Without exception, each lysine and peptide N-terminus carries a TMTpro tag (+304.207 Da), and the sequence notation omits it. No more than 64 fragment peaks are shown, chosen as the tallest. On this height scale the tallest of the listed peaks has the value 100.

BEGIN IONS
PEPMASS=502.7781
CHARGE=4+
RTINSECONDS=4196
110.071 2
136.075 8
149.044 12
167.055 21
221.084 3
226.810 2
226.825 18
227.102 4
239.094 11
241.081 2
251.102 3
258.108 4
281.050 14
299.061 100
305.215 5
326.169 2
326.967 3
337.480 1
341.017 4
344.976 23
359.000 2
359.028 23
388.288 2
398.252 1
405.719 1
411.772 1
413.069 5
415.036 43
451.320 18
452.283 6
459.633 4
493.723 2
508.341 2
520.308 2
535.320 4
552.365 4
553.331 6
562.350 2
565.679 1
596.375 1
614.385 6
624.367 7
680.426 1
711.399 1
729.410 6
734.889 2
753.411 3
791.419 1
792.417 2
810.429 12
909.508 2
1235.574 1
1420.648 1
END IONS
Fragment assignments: 136.075 Y immonium, 305.215 whole tag, 451.320 y1, 452.283 b1, 535.320 b2-H2O, 553.331 b2, 596.375 a3, 614.385 y2, 624.367 b3, 711.399 y3-H2O, 729.410 y3, 753.411 b4, 792.417 b5-H2O, 810.429 b5, 909.508 b6
Candidate peptides:
* FTAEGVQEIDYK 0.99
Chemical formula: C79[13C]14H144N16[15N]4O28
Precursor error: +1.1 ppm
Bond coverage: 9 of 11
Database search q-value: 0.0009
Measured neutral mass: 2007.083 Da
Residues whose order the peaks leave open: Q7-I9

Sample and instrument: Digestion protease: trypsin. What were the spectra measured on? Orbitrap Fusion Lumos.